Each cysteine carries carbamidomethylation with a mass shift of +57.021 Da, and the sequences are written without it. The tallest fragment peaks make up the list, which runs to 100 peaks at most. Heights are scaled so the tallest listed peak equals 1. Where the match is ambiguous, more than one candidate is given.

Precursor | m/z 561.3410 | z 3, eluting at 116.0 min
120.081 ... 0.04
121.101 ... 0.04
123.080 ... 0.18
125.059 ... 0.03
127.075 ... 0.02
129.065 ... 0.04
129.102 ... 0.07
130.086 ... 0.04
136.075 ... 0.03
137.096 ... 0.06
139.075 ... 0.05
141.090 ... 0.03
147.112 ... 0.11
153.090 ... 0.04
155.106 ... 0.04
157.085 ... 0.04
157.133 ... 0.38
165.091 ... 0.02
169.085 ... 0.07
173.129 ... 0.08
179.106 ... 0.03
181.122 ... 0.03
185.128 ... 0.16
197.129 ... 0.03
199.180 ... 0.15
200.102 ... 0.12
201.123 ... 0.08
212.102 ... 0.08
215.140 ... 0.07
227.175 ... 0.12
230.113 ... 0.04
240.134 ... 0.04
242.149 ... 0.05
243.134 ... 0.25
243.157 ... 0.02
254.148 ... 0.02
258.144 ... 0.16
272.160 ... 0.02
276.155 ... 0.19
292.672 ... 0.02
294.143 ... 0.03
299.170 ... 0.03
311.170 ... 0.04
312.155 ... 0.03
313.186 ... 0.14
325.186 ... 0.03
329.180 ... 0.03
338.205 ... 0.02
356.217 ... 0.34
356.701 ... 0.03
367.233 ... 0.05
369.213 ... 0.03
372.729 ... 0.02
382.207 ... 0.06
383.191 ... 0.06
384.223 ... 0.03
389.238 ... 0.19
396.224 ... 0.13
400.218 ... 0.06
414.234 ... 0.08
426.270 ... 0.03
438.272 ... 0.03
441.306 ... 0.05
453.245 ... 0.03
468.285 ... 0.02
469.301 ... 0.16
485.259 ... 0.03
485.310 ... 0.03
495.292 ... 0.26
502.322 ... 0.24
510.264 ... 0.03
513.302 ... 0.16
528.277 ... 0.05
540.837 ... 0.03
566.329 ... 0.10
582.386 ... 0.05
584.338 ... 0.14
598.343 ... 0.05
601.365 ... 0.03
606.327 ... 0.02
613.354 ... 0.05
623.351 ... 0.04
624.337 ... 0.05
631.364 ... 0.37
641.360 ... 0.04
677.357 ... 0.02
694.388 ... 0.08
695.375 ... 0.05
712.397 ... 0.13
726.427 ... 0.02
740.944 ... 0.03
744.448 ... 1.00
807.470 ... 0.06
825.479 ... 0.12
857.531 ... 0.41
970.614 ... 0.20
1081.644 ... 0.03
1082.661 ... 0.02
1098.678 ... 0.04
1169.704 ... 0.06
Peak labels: 129.102 = y1-H2O, 130.086 = y1-NH3, 147.112 = y1, 157.133 = a2, 173.129 = TV-CO internal, 185.128 = b2, 199.180 = LI-CO internal, 200.102 = AQ internal, 201.123 = TV internal, 212.102 = QT-H2O internal, 215.140 = LE-CO internal, 227.175 = LI internal, 230.113 = QT internal, 242.149 = LQ internal, 243.134 = LE internal, 254.148 = TVA-H2O internal, 258.144 = y2-H2O, 272.160 = TVA internal, 276.155 = y2, 299.170 = VAQ internal, 311.170 = QTV-H2O internal, 313.186 = b3, 329.180 = QTV internal, 338.205 = ILE-H2O internal, 356.217 = ILE internal, 372.729 = y6++, 389.238 = y3, 396.224 = b4-H2O, 400.218 = QTVA internal, 414.234 = b4, 426.270 = AQLI internal, 469.301 = LILE internal, 485.259 = ELIE internal, 485.310 = a5, 495.292 = b5-H2O, 502.322 = y4, 513.302 = b5, 540.837 = y9-H2O++, 566.329 = b6-H2O, 584.338 = b6, 613.354 = y5-H2O, 631.364 = y5, 694.388 = b7-H2O, 695.375 = b7-NH3, 712.397 = b7, 744.448 = y6, 807.470 = b8-H2O, 825.479 = b8, 857.531 = y7, 970.614 = y8, 1081.644 = y9-NH3, 1098.678 = y9, 1169.704 = y10
First choice: ALQTVAQLILELIEK (firm, 99%)
Calculated monoisotopic mass: 1681.0026 Da
Mass error: -0.8 ppm
Explained intensity: 79%
Bonds covered: 13 of 14
Taxon: Homo sapiens
Order taken from the database: A1-L2

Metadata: Taxon: Homo sapiens. Sample details: material: lung tissue; clinical group: lung adenocarcinoma tumor; method: nanoLC-MS/MS, Q Exactive Plus, data-dependent, label-free. Protease used: trypsin. Fragmentation by HCD.